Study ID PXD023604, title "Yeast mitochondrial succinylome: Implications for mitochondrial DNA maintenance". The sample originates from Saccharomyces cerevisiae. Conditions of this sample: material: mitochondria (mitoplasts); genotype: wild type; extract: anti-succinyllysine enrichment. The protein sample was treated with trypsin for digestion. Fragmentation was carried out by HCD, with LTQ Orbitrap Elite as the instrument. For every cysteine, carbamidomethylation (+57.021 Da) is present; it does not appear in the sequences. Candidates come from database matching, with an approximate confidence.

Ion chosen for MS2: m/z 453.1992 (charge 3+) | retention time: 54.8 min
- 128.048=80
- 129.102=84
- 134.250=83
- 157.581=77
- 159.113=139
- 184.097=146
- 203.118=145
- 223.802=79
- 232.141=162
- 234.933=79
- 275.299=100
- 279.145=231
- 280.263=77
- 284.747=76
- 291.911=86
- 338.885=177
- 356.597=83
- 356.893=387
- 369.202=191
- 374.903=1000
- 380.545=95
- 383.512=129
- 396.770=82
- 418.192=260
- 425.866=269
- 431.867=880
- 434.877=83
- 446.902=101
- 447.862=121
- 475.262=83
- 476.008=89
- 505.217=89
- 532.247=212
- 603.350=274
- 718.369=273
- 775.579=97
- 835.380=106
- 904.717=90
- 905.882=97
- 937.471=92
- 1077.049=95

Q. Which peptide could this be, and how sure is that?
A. M(ox)FK(succ)YDSTHGR
Confidence: 0.90

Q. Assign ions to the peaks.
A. y2 (232.141); y5++ (279.145); y3 (369.202); y7++ (418.192); precursor-CH4SO+++ (431.867); b3-H2O (505.217); y8++ (532.247); y7 (835.380)

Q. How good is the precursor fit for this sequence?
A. m/z (calc) = 453.1996; error = -0.8 ppm.

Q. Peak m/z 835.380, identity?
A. You are looking at y7 at m/z 835.380, which corresponds to the last 7 residues (YDSTHGR), charge 1+.